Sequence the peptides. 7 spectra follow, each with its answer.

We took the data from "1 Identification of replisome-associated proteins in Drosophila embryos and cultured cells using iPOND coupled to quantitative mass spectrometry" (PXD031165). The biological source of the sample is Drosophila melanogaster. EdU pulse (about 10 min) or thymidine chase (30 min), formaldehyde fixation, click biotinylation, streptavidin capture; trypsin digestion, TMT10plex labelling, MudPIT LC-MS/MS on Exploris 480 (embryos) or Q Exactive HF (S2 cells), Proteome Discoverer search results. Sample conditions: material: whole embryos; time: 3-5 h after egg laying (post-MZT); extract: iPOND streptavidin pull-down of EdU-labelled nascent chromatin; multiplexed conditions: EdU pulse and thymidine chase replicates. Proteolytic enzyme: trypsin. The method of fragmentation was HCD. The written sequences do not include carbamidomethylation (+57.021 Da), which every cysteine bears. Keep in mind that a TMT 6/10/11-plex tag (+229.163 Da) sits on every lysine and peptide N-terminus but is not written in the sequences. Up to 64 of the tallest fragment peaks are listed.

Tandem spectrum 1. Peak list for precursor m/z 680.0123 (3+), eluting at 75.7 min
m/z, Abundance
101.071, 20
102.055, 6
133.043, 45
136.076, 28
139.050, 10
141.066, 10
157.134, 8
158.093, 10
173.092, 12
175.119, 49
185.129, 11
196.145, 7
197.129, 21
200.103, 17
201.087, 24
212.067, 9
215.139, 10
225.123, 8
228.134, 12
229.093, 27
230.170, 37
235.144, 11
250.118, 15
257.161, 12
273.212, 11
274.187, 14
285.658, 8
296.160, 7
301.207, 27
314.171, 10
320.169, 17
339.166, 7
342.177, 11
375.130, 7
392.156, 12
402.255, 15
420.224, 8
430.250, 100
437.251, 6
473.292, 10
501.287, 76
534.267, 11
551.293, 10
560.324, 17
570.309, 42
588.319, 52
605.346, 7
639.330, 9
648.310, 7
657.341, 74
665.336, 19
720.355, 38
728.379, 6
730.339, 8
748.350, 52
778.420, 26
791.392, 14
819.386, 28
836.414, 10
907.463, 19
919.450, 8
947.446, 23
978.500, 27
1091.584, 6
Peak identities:
imm Q: 101.071
imm E: 102.055
imm C(cam): 133.043
imm Y: 136.076
internal LA-CO: 157.134
y1-NH3: 158.093
internal EA-CO: 173.092
y1: 175.119
internal LA: 185.129
internal AQ: 200.103
internal EA: 201.087
internal LN: 228.134
internal NN: 229.093
cleaved tag: 230.170
y2-NH3: 257.161
a1: 273.212
y2: 274.187
internal LAE-H2O: 296.160
b1: 301.207
internal LAE: 314.171
internal LNN: 342.177
internal NNY: 392.156
a2: 402.255
y3-NH3: 420.224
b2: 430.250
y3: 437.251
a3: 473.292
b3: 501.287
y4-NH3: 534.267
y4: 551.293
a4: 560.324
b4-H2O: 570.309
b4: 588.319
y5-NH3: 648.310
y5: 665.336
a5: 720.355
b5-H2O: 730.339
b5: 748.350
y6: 778.420
a6: 791.392
b6: 819.386
y7: 907.463
a7: 919.450
b7: 947.446
y8: 978.500
y9: 1091.584
Top candidate: AEASCAQLAELNNYVR (almost certain, 99%)

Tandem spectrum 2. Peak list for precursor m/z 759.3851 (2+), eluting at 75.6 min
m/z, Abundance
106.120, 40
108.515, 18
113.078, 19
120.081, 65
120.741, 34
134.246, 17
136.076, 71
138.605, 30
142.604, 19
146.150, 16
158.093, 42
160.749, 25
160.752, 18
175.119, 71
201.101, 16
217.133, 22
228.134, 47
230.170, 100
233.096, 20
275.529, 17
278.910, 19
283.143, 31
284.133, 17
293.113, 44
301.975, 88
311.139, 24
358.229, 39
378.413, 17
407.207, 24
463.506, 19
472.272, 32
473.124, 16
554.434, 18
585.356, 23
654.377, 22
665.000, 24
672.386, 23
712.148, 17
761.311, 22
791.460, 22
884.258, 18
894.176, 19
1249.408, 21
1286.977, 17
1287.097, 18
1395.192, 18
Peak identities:
imm F: 120.081
imm Y: 136.076
y1-NH3: 158.093
y1: 175.119
cleaved tag: 230.170
b1: 358.229
y3: 407.207
b2: 472.272
b3: 585.356
b4-H2O: 654.377
b4: 672.386
Top candidate: QNLSFYEMTR (almost certain, 99%)

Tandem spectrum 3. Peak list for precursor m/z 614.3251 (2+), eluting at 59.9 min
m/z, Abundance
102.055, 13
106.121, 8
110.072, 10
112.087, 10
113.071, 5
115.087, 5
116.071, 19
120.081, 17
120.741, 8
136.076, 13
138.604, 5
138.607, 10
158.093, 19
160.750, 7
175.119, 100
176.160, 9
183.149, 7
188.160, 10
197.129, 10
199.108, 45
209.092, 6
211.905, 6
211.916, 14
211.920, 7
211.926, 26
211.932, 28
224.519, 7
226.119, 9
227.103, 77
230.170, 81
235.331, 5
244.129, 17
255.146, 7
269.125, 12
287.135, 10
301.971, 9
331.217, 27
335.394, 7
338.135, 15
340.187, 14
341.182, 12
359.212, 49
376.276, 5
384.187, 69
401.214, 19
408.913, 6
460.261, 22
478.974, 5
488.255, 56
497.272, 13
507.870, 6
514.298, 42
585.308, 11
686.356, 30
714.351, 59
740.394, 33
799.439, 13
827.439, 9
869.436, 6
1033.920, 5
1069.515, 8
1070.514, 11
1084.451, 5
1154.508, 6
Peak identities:
imm E: 102.055
imm R-NH3: 112.087
y1-NH3: 158.093
y1: 175.119
internal EP-CO: 199.108
internal EP-H2O: 209.092
internal EP: 227.103
cleaved tag: 230.170
y2-NH3: 287.135
a1: 331.217
internal PEL: 340.187
b1: 359.212
y3-NH3: 384.187
y3: 401.214
a2: 460.261
b2: 488.255
y4-NH3: 497.272
y4: 514.298
b3: 585.308
a4: 686.356
b4: 714.351
y6: 740.394
a5: 799.439
b5: 827.439
y7: 869.436
Top candidate: EEPELPER (almost certain, 99%)

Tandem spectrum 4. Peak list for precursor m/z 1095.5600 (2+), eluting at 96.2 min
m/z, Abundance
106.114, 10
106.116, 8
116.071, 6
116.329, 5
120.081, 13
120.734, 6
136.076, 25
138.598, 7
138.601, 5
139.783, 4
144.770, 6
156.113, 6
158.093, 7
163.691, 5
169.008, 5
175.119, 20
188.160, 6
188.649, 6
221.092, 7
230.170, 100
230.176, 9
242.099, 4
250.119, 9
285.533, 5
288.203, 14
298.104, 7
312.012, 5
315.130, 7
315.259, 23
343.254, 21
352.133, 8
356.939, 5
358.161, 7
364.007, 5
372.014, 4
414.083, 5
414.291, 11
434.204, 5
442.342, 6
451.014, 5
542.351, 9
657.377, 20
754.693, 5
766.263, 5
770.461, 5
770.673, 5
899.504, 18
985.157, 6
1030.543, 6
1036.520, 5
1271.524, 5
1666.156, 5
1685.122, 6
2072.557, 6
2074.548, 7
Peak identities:
imm F: 120.081
imm Y: 136.076
y1-NH3: 158.093
y1: 175.119
cleaved tag: 230.170
y2: 288.203
internal AQD: 315.130
a1: 315.259
b1: 343.254
internal MYG: 352.133
internal DLE: 358.161
b2: 414.291
internal YGVN: 434.204
b3: 542.351
b4: 657.377
b5: 770.461
b6: 899.504
b7: 1030.543
Top candidate: IAQDLEMYGVNYFEIR (almost certain, 99%)

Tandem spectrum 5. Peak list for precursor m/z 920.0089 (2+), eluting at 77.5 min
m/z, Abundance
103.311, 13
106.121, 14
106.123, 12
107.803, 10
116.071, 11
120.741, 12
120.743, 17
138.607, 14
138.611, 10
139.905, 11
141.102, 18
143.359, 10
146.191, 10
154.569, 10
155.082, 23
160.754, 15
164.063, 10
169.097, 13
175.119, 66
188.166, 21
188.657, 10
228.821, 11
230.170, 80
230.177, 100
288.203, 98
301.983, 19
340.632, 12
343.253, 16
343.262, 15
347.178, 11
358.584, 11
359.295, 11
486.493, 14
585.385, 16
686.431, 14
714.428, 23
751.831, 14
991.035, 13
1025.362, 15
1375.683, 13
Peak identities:
y1: 175.119
cleaved tag: 230.170
y2: 288.203
b1: 343.253
b3: 585.385
a4: 686.431
b4: 714.428
Top candidate: IIEEAPAPGLSEDLR (highly likely, 90%)

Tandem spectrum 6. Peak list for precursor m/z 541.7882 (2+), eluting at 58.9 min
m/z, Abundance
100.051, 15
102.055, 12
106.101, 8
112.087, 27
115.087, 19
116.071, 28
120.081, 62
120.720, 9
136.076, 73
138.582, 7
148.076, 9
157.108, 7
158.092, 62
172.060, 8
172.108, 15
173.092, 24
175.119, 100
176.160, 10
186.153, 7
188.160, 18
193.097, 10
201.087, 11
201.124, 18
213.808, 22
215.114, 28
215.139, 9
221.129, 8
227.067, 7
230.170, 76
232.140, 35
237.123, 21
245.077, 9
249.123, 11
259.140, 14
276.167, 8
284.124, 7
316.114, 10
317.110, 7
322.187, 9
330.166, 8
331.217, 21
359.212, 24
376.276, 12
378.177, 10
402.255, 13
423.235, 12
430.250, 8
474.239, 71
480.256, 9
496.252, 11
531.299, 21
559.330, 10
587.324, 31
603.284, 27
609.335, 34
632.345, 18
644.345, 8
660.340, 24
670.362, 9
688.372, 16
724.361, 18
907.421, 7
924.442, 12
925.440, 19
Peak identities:
imm E: 102.055
imm R-NH3: 112.087
imm Y: 136.076
y1-H2O: 157.108
y1-NH3: 158.092
y1: 175.119
y2-NH3: 215.114
internal IT: 215.139
cleaved tag: 230.170
y2: 232.140
internal DIT: 330.166
a1: 331.217
b1: 359.212
y3-NH3: 378.177
b2: 474.239
y4: 496.252
a3: 559.330
b3: 587.324
y5: 609.335
b4-H2O: 670.362
b4: 688.372
y6: 724.361
Top candidate: EDITYGR (almost certain, 98%)

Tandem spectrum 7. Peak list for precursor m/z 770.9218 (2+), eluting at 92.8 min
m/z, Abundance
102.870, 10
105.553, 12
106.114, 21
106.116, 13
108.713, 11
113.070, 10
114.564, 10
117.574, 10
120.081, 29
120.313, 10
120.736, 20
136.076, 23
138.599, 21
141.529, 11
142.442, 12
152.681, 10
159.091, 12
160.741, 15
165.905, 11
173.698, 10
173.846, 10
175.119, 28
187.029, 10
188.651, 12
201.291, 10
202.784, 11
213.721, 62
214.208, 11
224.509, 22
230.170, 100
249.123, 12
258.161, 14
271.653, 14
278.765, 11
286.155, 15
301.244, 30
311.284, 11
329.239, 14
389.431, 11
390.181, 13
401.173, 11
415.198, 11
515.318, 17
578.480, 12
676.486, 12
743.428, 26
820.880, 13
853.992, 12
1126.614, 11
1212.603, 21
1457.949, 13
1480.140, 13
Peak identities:
imm F: 120.081
imm Y: 136.076
imm W: 159.091
y1: 175.119
cleaved tag: 230.170
a1: 301.244
b1: 329.239
internal WVE: 415.198
b2: 515.318
b4: 743.428
y9: 1212.603
Top candidate: VWVEYLAFER (highly likely, 90%)